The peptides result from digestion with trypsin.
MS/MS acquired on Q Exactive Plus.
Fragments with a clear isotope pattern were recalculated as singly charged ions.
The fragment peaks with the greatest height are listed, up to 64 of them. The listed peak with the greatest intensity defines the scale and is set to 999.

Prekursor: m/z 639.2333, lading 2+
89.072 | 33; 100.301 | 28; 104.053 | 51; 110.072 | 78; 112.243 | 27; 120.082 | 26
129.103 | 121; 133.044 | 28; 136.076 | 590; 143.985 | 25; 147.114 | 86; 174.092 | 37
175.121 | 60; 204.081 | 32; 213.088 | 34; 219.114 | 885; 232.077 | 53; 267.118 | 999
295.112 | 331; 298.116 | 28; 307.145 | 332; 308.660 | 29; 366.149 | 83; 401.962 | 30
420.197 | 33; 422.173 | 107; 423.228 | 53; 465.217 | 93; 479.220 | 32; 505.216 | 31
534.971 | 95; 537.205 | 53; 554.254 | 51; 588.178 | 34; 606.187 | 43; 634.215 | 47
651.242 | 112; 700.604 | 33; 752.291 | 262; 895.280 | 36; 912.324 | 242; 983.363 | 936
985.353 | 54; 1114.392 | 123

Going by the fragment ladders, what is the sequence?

Precursor: m/z 639.2333; charge: 2+; neutral mass: 1276.452 Da.

y series, C-terminal residue first, counted from water plus a proton (19.018):
y1 147.114: +128.096 = K
y2 307.145: +160.031 = C(+57.02)
y3 422.173: +115.028 = D
y4 537.205: +115.032 = D
y5 651.242: +114.037 = N
y6 752.291: +101.049 = T
y7 912.324: +160.033 = C(+57.02)
y8 983.363: +71.039 = A
y9 1114.392: +131.029 = M
Spacing between the final y ion and MH+: 163.07 = Y

Reading the b ions from the N-terminus, with a proton (1.007) as the start:
b2 295.112: +294.105 = tentatively F + M(+15.99), or M + Y, order unknown
b3 366.149: +71.037 = A

The peptide assignment is YMAC(cam)TNDDC(cam)K, for which the calculated mass is 1276.452 Da.

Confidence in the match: 99%
Ion assignments:
  104.05 imm(M)
  129.10 y1-H2O+
  133.04 imm(C(cam))
  136.08 imm(Y)
  147.11 y1+
  204.08 AC(cam)-CO internal
  232.08 AC(cam) internal
  267.12 a2+
  295.11 b2+
  307.15 y2+
  366.15 b3+
  422.17 y3+
  537.21 y4+
  634.22 y5-NH3+
  651.24 y5+
  752.29 y6+
  912.32 y7+
  983.36 y8+
  1114.39 y9+